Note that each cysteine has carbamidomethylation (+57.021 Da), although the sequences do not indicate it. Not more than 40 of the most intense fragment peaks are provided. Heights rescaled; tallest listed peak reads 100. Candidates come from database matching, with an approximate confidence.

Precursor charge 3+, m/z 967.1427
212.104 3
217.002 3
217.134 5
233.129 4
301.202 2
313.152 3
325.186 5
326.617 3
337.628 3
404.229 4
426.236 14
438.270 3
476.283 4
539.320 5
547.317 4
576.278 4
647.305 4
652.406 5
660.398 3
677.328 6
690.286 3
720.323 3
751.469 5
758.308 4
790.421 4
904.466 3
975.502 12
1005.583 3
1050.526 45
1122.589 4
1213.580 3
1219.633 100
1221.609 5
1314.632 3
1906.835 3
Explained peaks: 313.152 [b_3], 325.186 [internal PNI], 404.229 [y_3], 426.236 [b_4], 438.270 [internal PNII], 539.320 [b_5], 576.278 [y_5], 647.305 [internal PYLTGD], 652.406 [b_6], 677.328 [y_6], 751.469 [b_7], 790.421 [y_7], 1005.583 [b_11-H2O], 1050.526 [y_9], 1213.580 [y_10], 1314.632 [y_11]
Top candidate: TPNIILVAGSGFGGADDTYPYLTGDWAK - 0.90
Elemental formula: C133H195N31O42; Mass error: -0.5 ppm; Intensity explained: 41%; Cleavages seen: 12 of 27; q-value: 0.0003; Observed mass: 2898.406 Da

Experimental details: Species: Verticillium dahliae JR2. Recorded for this sample: strain: JR2; material: mycelium; medium: potato dextrose medium; time: 72 h growth; extract: GFP-Trap affinity pull-down. Enzyme: trypsin. Data acquired on Q Exactive HF. Fragment peaks have been charge-reduced to 1+ wherever their charge could be determined.